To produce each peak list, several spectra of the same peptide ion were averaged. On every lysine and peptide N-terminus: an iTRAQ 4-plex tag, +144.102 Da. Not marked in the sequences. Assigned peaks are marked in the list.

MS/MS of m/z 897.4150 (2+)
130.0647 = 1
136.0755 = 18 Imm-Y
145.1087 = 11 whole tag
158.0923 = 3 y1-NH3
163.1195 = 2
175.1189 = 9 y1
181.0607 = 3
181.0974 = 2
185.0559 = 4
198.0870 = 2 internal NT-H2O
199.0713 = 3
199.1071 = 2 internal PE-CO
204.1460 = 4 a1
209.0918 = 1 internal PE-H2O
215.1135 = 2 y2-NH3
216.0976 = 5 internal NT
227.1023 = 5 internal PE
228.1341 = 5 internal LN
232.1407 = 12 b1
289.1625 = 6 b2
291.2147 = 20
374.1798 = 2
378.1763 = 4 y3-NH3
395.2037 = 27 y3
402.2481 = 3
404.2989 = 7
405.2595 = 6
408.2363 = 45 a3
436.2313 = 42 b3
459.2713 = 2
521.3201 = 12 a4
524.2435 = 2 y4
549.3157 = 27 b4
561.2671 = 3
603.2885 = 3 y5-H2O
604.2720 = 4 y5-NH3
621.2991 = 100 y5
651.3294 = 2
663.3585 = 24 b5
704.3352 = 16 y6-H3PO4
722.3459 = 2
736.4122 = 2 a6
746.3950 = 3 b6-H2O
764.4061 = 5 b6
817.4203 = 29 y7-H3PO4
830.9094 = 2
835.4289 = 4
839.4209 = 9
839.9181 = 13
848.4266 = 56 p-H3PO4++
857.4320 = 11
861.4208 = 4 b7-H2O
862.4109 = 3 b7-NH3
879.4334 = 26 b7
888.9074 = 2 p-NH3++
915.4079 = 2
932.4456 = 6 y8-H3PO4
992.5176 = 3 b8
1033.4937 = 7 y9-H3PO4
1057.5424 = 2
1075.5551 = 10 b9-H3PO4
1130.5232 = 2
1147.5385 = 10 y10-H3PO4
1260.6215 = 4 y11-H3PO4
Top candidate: SGFLNTDIT[+79.9663]PEYGR
ID confidence: almost certain, 99%
Could also be: none
PTMs: phosphorylation on T9 | Chemical formula: C73[13C]3H117N19[15N]O28P | Explained intensity: 84%

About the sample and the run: Organism(s): Plasmodium falciparum. Dissociation method: HCD.